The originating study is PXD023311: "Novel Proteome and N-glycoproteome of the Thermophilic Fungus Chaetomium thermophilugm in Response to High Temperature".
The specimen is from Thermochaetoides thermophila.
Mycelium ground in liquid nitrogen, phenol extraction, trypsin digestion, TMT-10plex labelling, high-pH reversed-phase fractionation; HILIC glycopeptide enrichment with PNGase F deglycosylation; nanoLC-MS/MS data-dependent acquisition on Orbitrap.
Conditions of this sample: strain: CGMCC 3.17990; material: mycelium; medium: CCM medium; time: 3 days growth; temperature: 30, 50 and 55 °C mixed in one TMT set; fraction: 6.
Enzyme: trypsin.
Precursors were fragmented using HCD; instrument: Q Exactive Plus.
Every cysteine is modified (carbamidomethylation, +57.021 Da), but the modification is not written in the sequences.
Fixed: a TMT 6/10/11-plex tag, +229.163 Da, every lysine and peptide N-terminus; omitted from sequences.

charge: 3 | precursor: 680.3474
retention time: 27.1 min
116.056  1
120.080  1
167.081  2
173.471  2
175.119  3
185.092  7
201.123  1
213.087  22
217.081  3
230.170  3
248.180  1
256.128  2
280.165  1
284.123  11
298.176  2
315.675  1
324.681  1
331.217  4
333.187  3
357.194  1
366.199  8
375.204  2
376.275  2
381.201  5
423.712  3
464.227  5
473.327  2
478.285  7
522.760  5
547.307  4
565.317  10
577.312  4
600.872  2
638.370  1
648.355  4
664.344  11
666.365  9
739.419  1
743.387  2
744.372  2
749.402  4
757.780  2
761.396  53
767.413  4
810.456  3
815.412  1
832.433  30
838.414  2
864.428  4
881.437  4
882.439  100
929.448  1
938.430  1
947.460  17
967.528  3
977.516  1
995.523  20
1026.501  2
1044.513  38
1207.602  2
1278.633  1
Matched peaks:
ion	m/z
y1 +R	175.119
y3 +SA	333.187
y4 +M	464.227
y5 +I	577.312
y6 +S	664.344
y7 +P	761.396
y7 2+	381.201
y8 +A	832.433
y9 +D	947.460
y10 +P	1044.513
y10 2+	522.760
b1 +T	331.217
b2 +F	478.285
b3 +S	565.317
b4 +T	666.365
b5 +T	767.413
b6 +D	882.439
b7 +L	995.523
b9 +PD	1207.602
b10 +A	1278.633
y7-H2O	743.387
y7-NH3	744.372
y8-NH3	815.412
y9-H2O	929.448
y10-H2O	1026.501
b3-H2O	547.307
b4-H2O	648.355
b5-H2O	749.402
b6-H2O	864.428
b7-H2O	977.516
a4	638.370
a5	739.419
a7	967.528
internal PS-H2O	167.081
internal PS	185.092
internal SI	201.123
internal PD	213.087
internal TD	217.081
internal APS	256.128
internal PSI-H2O	280.165
internal PDA	284.123
internal PSI	298.176
Imm-F	120.080
tag ion	230.170
Call: TFSTTDLPDAPSIMSAR [99%]
PTMs: only the fixed ones; Bonds covered: 15 of 16; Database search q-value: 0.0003; Protein: Gamma-butyrobetaine hydroxylase-like protein (CTHT_0019990, G0S378); Protein positions: 194-210; Species: Chaetomium thermophilum; Observed mass: 2038.020 Da; Order not fixed by the main ion series: S15-A16